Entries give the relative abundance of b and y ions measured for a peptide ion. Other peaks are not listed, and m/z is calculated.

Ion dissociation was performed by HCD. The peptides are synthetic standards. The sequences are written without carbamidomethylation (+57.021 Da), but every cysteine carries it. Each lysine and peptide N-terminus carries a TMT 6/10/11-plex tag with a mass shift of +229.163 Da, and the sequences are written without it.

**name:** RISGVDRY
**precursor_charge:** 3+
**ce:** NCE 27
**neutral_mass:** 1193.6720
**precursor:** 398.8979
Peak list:
(182.081, 143)[y1+] (338.182, 428)[y2+]
(429.256, 999)[b6++] (453.209, 428)[y3+]
(552.278, 143)[y4+] (609.299, 428)[y5+]
(696.331, 285)[y6+]
END

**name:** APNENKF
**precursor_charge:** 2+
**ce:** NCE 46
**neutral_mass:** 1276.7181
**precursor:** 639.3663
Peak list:
(166.086, 60)[y1+] (301.207, 999)[b1+]
(398.260, 80)[b2+] (512.303, 120)[b3+]
(523.344, 310)[y2+] (637.387, 380)[y3+]
(641.346, 180)[b4+] (755.389, 120)[b5+]
(766.430, 160)[y4+] (880.473, 270)[y5+]
(977.525, 579)[y6+]
END

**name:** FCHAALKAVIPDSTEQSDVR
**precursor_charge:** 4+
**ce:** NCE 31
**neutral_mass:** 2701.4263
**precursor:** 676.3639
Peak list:
(175.119, 40)[y1+] (274.187, 260)[y2+]
(337.668, 210)[b3++] (373.186, 230)[b4++]
(389.214, 10)[y3+] (408.705, 200)[b5++]
(429.586, 320)[b7+++] (453.265, 999)[b8+++]
(465.247, 40)[b6++] (476.246, 70)[y4+]
(486.288, 559)[b9+++] (523.983, 240)[b10+++]
(537.269, 40)[b2+] (567.257, 240)[y10++]
(594.676, 20)[b12+++] (604.305, 140)[y5+]
(623.799, 30)[y11++] (643.876, 50)[b7++]
(674.328, 50)[b3+] (677.042, 90)[y17+++]
(679.394, 120)[b8++] (728.929, 400)[b9++]
(733.348, 110)[y6+] (785.471, 599)[b10++]
(816.402, 10)[b5+] (834.395, 60)[y7+]
(887.481, 40)[y14++] (891.510, 50)[b12++]
(921.427, 150)[y8+] (935.026, 30)[b13++]
(944.023, 40)[y15++] (979.541, 70)[y16++]
(1015.060, 30)[y17++] (1036.454, 110)[y9+]
(1050.072, 20)[b15++] (1133.507, 699)[y10+]
(1246.591, 90)[y11+] (1345.659, 10)[y12+]
(1416.697, 10)[y13+]
END

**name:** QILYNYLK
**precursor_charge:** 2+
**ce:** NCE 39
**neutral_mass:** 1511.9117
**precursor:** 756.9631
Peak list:
(358.229, 999)[b1+] (376.276, 490)[y1+]
(471.313, 589)[b2+] (489.360, 260)[y2+]
(584.397, 430)[b3+] (652.423, 190)[y3+]
(747.460, 200)[b4+] (766.466, 240)[y4+]
(861.503, 200)[b5+] (929.529, 220)[y5+]
(1024.567, 110)[b6+] (1042.613, 160)[y6+]
(1137.651, 50)[b7+] (1155.698, 90)[y7+]
END

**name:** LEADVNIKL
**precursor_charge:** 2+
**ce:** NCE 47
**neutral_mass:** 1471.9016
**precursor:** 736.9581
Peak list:
(343.254, 500)[b1+] (472.297, 519)[b2+]
(489.360, 290)[y2+] (543.334, 150)[b3+]
(602.444, 70)[y3+] (658.361, 999)[b4+]
(716.487, 70)[y4+] (757.429, 150)[b5+]
(815.555, 30)[y5+] (871.472, 260)[b6+]
(984.556, 30)[b7+] (1001.619, 10)[y7+]
END